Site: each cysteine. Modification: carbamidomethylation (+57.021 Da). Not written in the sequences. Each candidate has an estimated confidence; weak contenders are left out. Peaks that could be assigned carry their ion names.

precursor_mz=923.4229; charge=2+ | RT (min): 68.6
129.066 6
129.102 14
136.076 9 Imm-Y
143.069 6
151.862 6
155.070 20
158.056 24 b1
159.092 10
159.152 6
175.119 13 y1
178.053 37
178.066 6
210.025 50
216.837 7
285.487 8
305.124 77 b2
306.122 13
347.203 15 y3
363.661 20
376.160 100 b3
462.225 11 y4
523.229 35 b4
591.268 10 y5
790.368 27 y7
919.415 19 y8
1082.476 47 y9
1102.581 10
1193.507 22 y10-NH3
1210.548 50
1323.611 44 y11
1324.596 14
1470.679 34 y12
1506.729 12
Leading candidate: [+43.0058]-NFAFIQYEAQEDATR (confidence 0.90)
PTMs: carbamylation on the N-terminus | Error: -0.9 ppm | Stretches of unproven order: I5-Q6, A9-Q10, A13-T14

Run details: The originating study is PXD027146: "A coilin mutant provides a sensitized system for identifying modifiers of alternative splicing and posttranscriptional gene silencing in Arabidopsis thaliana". The sample was taken from Arabidopsis thaliana. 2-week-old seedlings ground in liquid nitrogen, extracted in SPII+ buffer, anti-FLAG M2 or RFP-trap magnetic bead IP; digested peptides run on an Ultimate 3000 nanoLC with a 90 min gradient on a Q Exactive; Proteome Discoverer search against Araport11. Peptides were produced with trypsin as the protease. How were the spectra acquired? On Q Exactive, using HCD.